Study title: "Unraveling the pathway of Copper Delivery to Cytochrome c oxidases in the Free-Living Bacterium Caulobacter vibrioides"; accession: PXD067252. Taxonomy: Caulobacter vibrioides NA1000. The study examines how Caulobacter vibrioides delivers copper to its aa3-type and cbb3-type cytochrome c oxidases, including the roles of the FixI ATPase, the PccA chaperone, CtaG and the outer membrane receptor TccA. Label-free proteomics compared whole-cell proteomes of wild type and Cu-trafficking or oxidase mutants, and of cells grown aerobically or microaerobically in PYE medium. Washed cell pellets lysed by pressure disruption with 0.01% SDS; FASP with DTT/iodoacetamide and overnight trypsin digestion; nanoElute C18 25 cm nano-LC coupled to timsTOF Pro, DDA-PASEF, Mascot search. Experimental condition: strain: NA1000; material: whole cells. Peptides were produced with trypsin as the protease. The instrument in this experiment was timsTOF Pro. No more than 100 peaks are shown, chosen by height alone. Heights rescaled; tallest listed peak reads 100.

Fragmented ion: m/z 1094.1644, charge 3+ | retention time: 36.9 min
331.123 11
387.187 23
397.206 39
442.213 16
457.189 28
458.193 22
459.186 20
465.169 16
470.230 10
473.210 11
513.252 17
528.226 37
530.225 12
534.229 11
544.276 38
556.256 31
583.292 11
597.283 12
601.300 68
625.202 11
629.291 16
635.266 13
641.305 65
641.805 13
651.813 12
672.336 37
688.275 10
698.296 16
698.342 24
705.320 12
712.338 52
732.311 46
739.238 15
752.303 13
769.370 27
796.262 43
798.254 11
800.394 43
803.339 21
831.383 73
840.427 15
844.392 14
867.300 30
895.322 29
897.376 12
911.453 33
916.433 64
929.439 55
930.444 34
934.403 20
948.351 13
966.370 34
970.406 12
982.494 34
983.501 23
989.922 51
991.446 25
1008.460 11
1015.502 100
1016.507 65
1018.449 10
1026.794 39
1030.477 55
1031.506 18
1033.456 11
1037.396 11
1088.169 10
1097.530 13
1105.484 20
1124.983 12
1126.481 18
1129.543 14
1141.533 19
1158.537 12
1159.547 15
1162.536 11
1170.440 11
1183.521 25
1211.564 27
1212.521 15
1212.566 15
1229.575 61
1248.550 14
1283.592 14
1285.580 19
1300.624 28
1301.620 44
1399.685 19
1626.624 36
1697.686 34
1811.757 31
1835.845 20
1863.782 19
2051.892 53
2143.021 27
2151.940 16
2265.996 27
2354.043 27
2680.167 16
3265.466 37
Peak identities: 397.206 [y_3 +YSK] | 544.276 [y_4 +F] | 601.300 [y_5 +G] | 672.336 [y_6 +A] | 800.394 [y_7 +Q] | 929.439 [y_8 +E] | 1030.477 [y_9 +T] | 1158.537 [y_10 +Q] | 1229.575 [y_11 +A] | 1300.624 [y_12 +A] | 1399.685 [y_13 +V] | 2151.940 [y_20] | 2265.996 [y_22 +GG] | 442.213 [b_4] | 513.252 [b_5 +A] | 641.305 [b_6 +Q] | 712.338 [b_7 +A] | 769.370 [b_8 +G] | 916.433 [b_9 +F] | 1015.502 [b_10 +V] | 1129.543 [b_12 +GG] | 2051.892 [b_21] | 2680.167 [b_27] | 583.292 [y_5-18] | 1141.533 [y_10-17] | 1211.564 [y_11-18] | 1283.592 [y_12-17] | 1124.983 [y_22-17^2+] | 1863.782 [b_19-18] | 1088.169 [precursor-18^3+] | 387.187 [int(TDAV)] | 457.189 [int(PC[Carbamidomethyl]AQ)] | 528.226 [int(PC[Carbamidomethyl]AQA)] | 930.444 [y_8 isotope] | 1016.507 [b_10 isotope] | 1159.547 [y_10 isotope] | 1212.566 [y_11-18 isotope]
Best match: AIPC[Carbamidomethyl]AQAGFVGGGC[Carbamidomethyl]TM[Oxidation]TDAVAAQTEQAGFYSK [high]
Mods: carbamidomethylation on C4, carbamidomethylation on C14 and oxidation on M16
Theoretical neutral mass: 3279.4635 Da
Precursor error: +2.4 ppm
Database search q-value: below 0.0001
From protein: Uncharacterized protein (CCNA_00398, A0A0H3C6R0)